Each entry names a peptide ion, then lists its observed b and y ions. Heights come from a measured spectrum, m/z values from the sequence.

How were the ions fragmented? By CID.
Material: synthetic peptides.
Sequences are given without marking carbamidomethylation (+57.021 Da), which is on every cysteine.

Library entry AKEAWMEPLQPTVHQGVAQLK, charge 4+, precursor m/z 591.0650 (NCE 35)
200.139:16(b2) 230.150:2(y4^2) 260.197:12(y2) 294.171:6(y8^3) 308.195:1(y6^2)
327.194:1(y9^3) 329.182:17(b3) 359.173:20(b6^2) 360.877:5(y10^3) 372.224:6(y7^2)
388.255:13(y3) 393.228:187(y11^3) 400.219:40(b4) 423.694:173(b7^2) 440.754:58(y8^2)
459.293:54(y4) 472.221:55(b8^2) 473.609:11(y13^3) 490.288:85(y9^2) 505.960:999(y14^3)
528.763:86(b9^2) 540.812:50(y10^2) 558.361:25(y5) 582.959:38(b15^3) 586.298:17(b5)
615.382:59(y6) 641.318:6(b11^2) 653.367:226(y12^2) 654.680:92(y17^3) 658.668:4(b18^3)
678.359:12(y18^3) 691.842:4(b12^2) 701.354:8(b19^3) 709.909:75(y13^2) 717.339:140(b6)
721.374:13(y19^3) 743.441:55(y7) 758.436:752(y14^2) 764.072:3(y20^3) 809.906:7(b14^2)
822.957:89(y15^2) 846.381:252(b7) 873.935:1(b15^2) 880.500:68(y8) 888.477:2(y16^2)
902.446:2(b16^2) 943.434:4(b8) 979.568:19(y9) 981.517:4(y17^2) 987.499:1(b18^2)
1051.528:2(b19^2) 1056.518:51(b9) 1080.616:3(y10) 1081.557:1(y19^2) 1177.669:3(y11)
1184.577:25(b10) 1281.630:1(b11)

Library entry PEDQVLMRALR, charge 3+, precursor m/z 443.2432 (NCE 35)
175.119:26(y1) 227.103:151(b2) 258.174:10(y4^2) 288.203:8(y2) 323.694:28(y5^2)
342.130:92(b3) 359.240:24(y3) 380.237:51(y6^2) 429.771:72(y7^2) 470.188:22(b4)
485.245:51(b8^2) 493.800:413(y8^2) 515.341:7(y4) 520.763:31(b9^2) 551.313:999(y9^2)
569.257:33(b5) 577.305:7(b10^2) 615.835:771(y10^2) 646.382:3(y5) 682.341:7(b6)
759.466:1(y6) 813.381:3(b7) 969.482:1(b8) 986.593:1(y8) 1040.519:1(b9)

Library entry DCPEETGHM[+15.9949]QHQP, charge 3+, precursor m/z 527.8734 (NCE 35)
191.098:1(y3^2) 244.129:10(y2) 255.127:1(y4^2) 276.065:999(b2) 373.118:12(b3)
381.188:10(y3) 397.174:13(y6^2) 425.685:56(y7^2) 476.209:151(y8^2) 502.160:57(b4)
537.187:4(b9^2) 540.730:70(y9^2) 605.251:124(y10^2) 631.203:28(b5) 653.778:204(y11^2)
656.282:51(y5) 669.746:53(b11^2) 732.250:7(b6) 733.775:176(b12^2) 733.793:176(y12^2)
789.272:2(b7) 793.341:5(y6) 850.362:5(y7) 926.331:5(b8) 951.410:9(y8)
1073.366:1(b9) 1080.453:2(y9) 1201.425:1(b10)

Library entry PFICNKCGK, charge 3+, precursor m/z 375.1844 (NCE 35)
147.113:8(y1) 182.586:2(y3^2) 204.134:14(y2) 245.128:90(b2) 303.655:7(y5^2)
358.213:36(b3) 364.165:121(y3) 380.694:3(b6^2) 383.670:59(y6^2) 460.710:11(b7^2)
489.220:25(b8^2) 492.260:20(y4) 513.747:999(y8^2) 518.243:25(b4) 606.303:38(y5)
632.286:5(b5) 760.381:6(b6) 766.333:54(y6) 879.418:1(y7) 920.412:1(b7)

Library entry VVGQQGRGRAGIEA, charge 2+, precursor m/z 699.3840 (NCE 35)
199.144:17(b2) 219.098:3(y2) 256.166:1(b3) 332.182:4(y3) 337.185:17(y7^2)
363.206:5(b7^2) 384.224:26(b4) 389.203:6(y4) 415.236:6(y8^2) 443.746:6(y9^2)
460.240:17(y5) 469.768:94(b9^2) 505.286:17(b10^2) 507.776:13(y10^2) 512.283:85(b5)
533.797:50(b11^2) 569.304:33(b6) 571.805:16(y11^2) 590.339:75(b12^2) 600.316:72(y12^2)
616.341:27(y6) 649.850:65(y13^2) 654.860:999(b13^2) 673.363:151(y7) 725.405:61(b7)
782.427:14(b8) 829.464:7(y8) 886.485:16(y9) 938.528:11(b9) 1009.565:5(b10)
1014.544:5(y10) 1066.586:2(b11) 1142.603:1(y11) 1179.671:8(b12) 1199.624:7(y12)
1298.692:1(y13)

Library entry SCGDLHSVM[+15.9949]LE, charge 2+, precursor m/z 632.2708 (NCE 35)
248.070:68(b2) 261.145:339(y2) 305.091:10(b3) 366.173:4(y6^2) 379.150:3(b7^2)
408.180:186(y3) 420.118:61(b4) 428.685:9(b8^2) 480.229:8(y8^2) 502.202:688(b9^2)
507.248:23(y4) 533.202:44(b5) 558.744:999(b10^2) 588.755:40(y10^2) 594.280:43(y5)
670.261:105(b6) 731.339:77(y6) 757.293:39(b7) 844.423:72(y7) 856.362:323(b8)
959.450:24(y8) 1003.397:721(b9) 1016.472:253(y9) 1116.481:110(b10) 1176.502:1(y10)

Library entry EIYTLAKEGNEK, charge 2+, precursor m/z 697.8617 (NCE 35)
243.134:48(b2) 276.155:13(y2) 388.201:72(y7^2) 390.198:24(y3) 406.197:17(b3)
410.234:8(b7^2) 444.743:53(y8^2) 447.220:188(y4) 495.267:191(y9^2) 507.245:94(b4)
560.288:30(b10^2) 576.798:999(y10^2) 620.329:45(b5) 624.809:26(b11^2) 633.340:226(y11^2)
691.366:28(b6) 704.357:189(y6) 775.394:786(y7) 819.461:12(b7) 888.479:393(y8)
948.504:116(b8) 989.526:392(y9) 1005.525:29(b9) 1119.568:34(b10) 1152.589:276(y10)
1248.611:82(b11)